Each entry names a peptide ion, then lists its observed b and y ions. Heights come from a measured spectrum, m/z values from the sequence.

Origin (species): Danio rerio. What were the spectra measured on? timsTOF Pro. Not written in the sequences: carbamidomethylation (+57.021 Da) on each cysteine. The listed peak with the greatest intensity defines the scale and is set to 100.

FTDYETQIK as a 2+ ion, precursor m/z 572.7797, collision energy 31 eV
m/z 249.12 (I=14) b2
m/z 260.20 (I=26) y2
m/z 364.15 (I=100) b3
m/z 388.26 (I=40) y3
m/z 489.30 (I=64) y4
m/z 527.21 (I=13) b4
m/z 618.35 (I=55) y5
m/z 656.26 (I=8) b5
m/z 757.30 (I=28) b6
m/z 781.41 (I=52) y6
m/z 885.36 (I=15) b7
m/z 896.44 (I=49) y7
m/z 997.48 (I=51) y8
m/z 998.45 (I=13) b8

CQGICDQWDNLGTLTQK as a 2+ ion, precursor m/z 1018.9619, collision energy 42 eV
m/z 275.17 (I=57) y2
m/z 346.12 (I=70) b3
m/z 376.22 (I=93) y3
m/z 459.20 (I=23) b4
m/z 489.30 (I=93) y4
m/z 590.35 (I=32) y5
m/z 647.37 (I=100) y6
m/z 734.26 (I=66) b6
m/z 760.46 (I=98) y7
m/z 874.50 (I=43) y8
m/z 989.53 (I=91) y9
m/z 1048.40 (I=23) b8
m/z 1175.61 (I=45) y10
m/z 1578.72 (I=45) y13

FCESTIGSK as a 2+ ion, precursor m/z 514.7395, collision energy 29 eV
m/z 291.17 (I=100) y3
m/z 308.11 (I=65) b2
m/z 404.25 (I=82) y4
m/z 437.15 (I=44) b3
m/z 505.30 (I=14) y5
m/z 592.33 (I=72) y6
m/z 721.37 (I=86) y7
m/z 738.31 (I=32) b6
m/z 881.40 (I=77) y8

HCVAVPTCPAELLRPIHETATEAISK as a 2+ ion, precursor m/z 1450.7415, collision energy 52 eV
m/z 298.10 (I=58) b2
m/z 397.17 (I=86) b3
m/z 418.27 (I=77) y4
m/z 468.20 (I=74) b4
m/z 547.31 (I=40) y5
m/z 567.27 (I=100) b5
m/z 648.36 (I=14) y6
m/z 664.32 (I=32) b6
m/z 719.39 (I=40) y7
m/z 765.37 (I=45) b7
m/z 820.44 (I=22) y8
m/z 925.40 (I=18) b8
m/z 1022.45 (I=37) b9
m/z 1086.54 (I=40) y10
m/z 1222.53 (I=34) b11
m/z 1296.68 (I=14) y12
m/z 1448.70 (I=77) b13
m/z 1452.78 (I=97) y13
m/z 1678.95 (I=15) y15

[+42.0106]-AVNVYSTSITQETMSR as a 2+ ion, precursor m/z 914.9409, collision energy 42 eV
m/z 213.12 (I=18) b2
m/z 262.15 (I=44) y2
m/z 327.17 (I=21) b3
m/z 393.19 (I=25) y3
m/z 426.23 (I=100) b4
m/z 494.24 (I=57) y4
m/z 589.30 (I=76) b5
m/z 623.28 (I=55) y5
m/z 676.33 (I=79) b6
m/z 751.34 (I=71) y6
m/z 852.39 (I=34) y7
m/z 965.47 (I=65) y8
m/z 1052.50 (I=49) y9
m/z 1078.54 (I=9) b10
m/z 1153.55 (I=16) y10
m/z 1240.58 (I=18) y11
m/z 1403.65 (I=18) y12
m/z 1502.72 (I=39) y13

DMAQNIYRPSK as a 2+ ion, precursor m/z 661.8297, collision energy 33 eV
m/z 247.07 (I=36) b2
m/z 318.11 (I=35) b3
m/z 331.20 (I=86) y3
m/z 446.17 (I=39) b4
m/z 487.30 (I=14) y4
m/z 560.21 (I=39) b5
m/z 650.36 (I=100) y5
m/z 673.30 (I=34) b6
m/z 763.45 (I=19) y6
m/z 877.49 (I=46) y7
m/z 992.46 (I=30) b8
m/z 1005.55 (I=55) y8
m/z 1076.58 (I=10) y9

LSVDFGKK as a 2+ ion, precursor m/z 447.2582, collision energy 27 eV
m/z 275.21 (I=15) y2
m/z 332.23 (I=29) y3
m/z 415.22 (I=18) b4
m/z 479.30 (I=100) y4
m/z 594.32 (I=62) y5
m/z 693.39 (I=38) y6
m/z 747.40 (I=13) b7
m/z 780.43 (I=83) y7

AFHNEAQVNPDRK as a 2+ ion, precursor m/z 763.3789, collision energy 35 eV
m/z 303.21 (I=78) y2
m/z 356.17 (I=100) b3
m/z 418.24 (I=48) y3
m/z 470.21 (I=37) b4
m/z 515.29 (I=51) y4
m/z 599.26 (I=63) b5
m/z 629.34 (I=88) y5
m/z 670.29 (I=35) b6
m/z 728.40 (I=57) y6
m/z 798.35 (I=31) b7
m/z 856.46 (I=14) y7
m/z 897.42 (I=37) b8
m/z 927.50 (I=18) y8
m/z 1011.46 (I=35) b9
m/z 1056.54 (I=34) y9
m/z 1170.59 (I=31) y10
m/z 1223.54 (I=15) b11

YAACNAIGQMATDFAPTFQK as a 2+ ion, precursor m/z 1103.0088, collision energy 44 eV
m/z 235.11 (I=44) b2
m/z 275.17 (I=36) y2
m/z 306.14 (I=62) b3
m/z 422.24 (I=100) y3
m/z 466.18 (I=77) b4
m/z 523.29 (I=14) y4
m/z 580.22 (I=77) b5
m/z 620.34 (I=100) y5
m/z 651.26 (I=81) b6
m/z 691.38 (I=55) y6
m/z 764.34 (I=25) b7
m/z 821.36 (I=100) b8
m/z 838.45 (I=14) y7
m/z 949.42 (I=27) b9
m/z 953.47 (I=16) y8
m/z 1054.52 (I=38) y9
m/z 1080.46 (I=42) b10
m/z 1125.56 (I=57) y10
m/z 1151.50 (I=13) b11
m/z 1256.60 (I=31) y11
m/z 1367.57 (I=82) b13
m/z 1441.68 (I=16) y13
m/z 1514.64 (I=13) b14
m/z 1585.68 (I=26) b15

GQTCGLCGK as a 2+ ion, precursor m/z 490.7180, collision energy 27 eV
m/z 287.14 (I=25) b3
m/z 364.16 (I=92) y3
m/z 447.17 (I=23) b4
m/z 477.25 (I=43) y4
m/z 504.19 (I=6) b5
m/z 534.27 (I=100) y5
m/z 694.30 (I=44) y6
m/z 795.35 (I=97) y7

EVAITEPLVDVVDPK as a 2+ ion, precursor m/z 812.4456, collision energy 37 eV
m/z 229.12 (I=80) b2
m/z 244.17 (I=91) y2
m/z 300.16 (I=35) b3
m/z 359.19 (I=75) y3
m/z 413.24 (I=100) b4
m/z 458.26 (I=34) y4
m/z 514.29 (I=59) b5
m/z 557.33 (I=69) y5
m/z 643.33 (I=75) b6
m/z 672.36 (I=69) y6
m/z 740.38 (I=27) b7
m/z 771.42 (I=68) y7
m/z 853.47 (I=13) b8
m/z 884.51 (I=47) y8
m/z 981.56 (I=88) y9
m/z 1067.56 (I=45) b10
m/z 1110.60 (I=44) y10
m/z 1166.63 (I=59) b11
m/z 1211.65 (I=22) y11
m/z 1324.74 (I=12) y12
m/z 1380.73 (I=26) b13
m/z 1395.77 (I=24) y13

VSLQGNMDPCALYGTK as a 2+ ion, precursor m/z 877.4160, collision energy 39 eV
m/z 248.16 (I=35) y2
m/z 300.19 (I=49) b3
m/z 305.18 (I=100) y3
m/z 428.25 (I=79) b4
m/z 468.25 (I=77) y4
m/z 485.27 (I=32) b5
m/z 581.33 (I=49) y5
m/z 599.31 (I=35) b6
m/z 652.37 (I=25) y6
m/z 730.36 (I=17) b7
m/z 812.40 (I=19) y7
m/z 845.38 (I=22) b8
m/z 909.45 (I=30) y8
m/z 1024.48 (I=29) y9
m/z 1155.52 (I=10) y10
m/z 1269.56 (I=18) y11
m/z 1326.58 (I=8) y12

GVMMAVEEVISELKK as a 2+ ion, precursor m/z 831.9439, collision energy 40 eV
m/z 275.21 (I=38) y2
m/z 288.14 (I=79) b3
m/z 388.29 (I=21) y3
m/z 419.18 (I=31) b4
m/z 490.22 (I=33) b5
m/z 517.33 (I=14) y4
m/z 589.28 (I=41) b6
m/z 604.37 (I=100) y5
m/z 717.45 (I=41) y6
m/z 718.33 (I=25) b7
m/z 816.52 (I=41) y7
m/z 847.37 (I=22) b8
m/z 945.56 (I=26) y8
m/z 946.44 (I=34) b9
m/z 1059.52 (I=5) b10
m/z 1074.60 (I=43) y9
m/z 1173.67 (I=31) y10
m/z 1244.71 (I=25) y11
m/z 1375.75 (I=23) y12

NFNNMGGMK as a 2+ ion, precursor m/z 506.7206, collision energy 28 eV
m/z 262.12 (I=33) b2
m/z 278.15 (I=68) y2
m/z 335.17 (I=43) y3
m/z 376.16 (I=32) b3
m/z 392.20 (I=100) y4
m/z 490.20 (I=34) b4
m/z 523.24 (I=34) y5
m/z 621.24 (I=6) b5
m/z 637.28 (I=34) y6
m/z 735.29 (I=25) b7
m/z 751.32 (I=73) y7
m/z 898.39 (I=27) y8